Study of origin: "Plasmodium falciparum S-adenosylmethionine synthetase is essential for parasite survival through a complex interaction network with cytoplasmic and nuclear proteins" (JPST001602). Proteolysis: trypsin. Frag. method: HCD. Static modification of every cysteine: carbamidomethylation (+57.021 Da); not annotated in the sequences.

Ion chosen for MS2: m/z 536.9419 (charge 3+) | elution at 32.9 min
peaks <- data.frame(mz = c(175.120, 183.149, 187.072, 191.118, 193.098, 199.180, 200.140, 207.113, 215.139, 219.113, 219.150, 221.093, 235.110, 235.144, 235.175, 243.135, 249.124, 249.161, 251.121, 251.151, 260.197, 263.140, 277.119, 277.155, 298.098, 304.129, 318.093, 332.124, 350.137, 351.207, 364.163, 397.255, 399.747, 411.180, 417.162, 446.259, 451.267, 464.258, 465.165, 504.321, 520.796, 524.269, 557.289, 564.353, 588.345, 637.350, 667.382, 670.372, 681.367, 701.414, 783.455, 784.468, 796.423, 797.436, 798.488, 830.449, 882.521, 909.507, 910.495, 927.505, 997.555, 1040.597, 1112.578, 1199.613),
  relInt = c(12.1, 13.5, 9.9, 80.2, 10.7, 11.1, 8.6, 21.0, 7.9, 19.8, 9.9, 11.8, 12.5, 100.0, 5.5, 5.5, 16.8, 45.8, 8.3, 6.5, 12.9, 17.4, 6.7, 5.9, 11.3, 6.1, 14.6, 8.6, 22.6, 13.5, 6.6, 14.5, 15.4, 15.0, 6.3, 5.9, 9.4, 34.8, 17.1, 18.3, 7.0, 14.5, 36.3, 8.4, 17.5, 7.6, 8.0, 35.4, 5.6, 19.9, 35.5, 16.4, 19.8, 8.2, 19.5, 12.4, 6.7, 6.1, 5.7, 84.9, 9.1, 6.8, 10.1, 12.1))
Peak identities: 260.20 y2 | 397.26 y3 | 557.29 y4 | 670.37 y5 | 783.46 y6 | 882.52 y7 | 997.56 y8 | 1112.58 y9 | 1199.61 y10 | 263.14 b2 | 235.14 a2 | 318.09 int(SDD) | 332.12 int(FSD-H2O) | 350.14 int(FSD) | 411.18 int(ICH) | 417.16 int(SDDV) | 465.17 int(FSDD) | 524.27 int(LICH)
Best hit: YVFSDDVLICHIK
ID confidence: 99%
PTMs: only the fixed ones | Chemical formula: C74H113N17O21S | Share of listed intensity explained: 36% | Bond coverage: 10 of 12 | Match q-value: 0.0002 | Stretches of unproven order: Y1-V2, I12-K13
Likely co-fragmented peptide: AFEGYLPEHILYR, charge 3, m/z 536.61; its peaks: 175.12 y1 | 219.11 b2 | 451.27 y3 | 564.35 y4 | 701.41 y5 | 830.45 y6 | 927.51 y7 | 1040.60 y8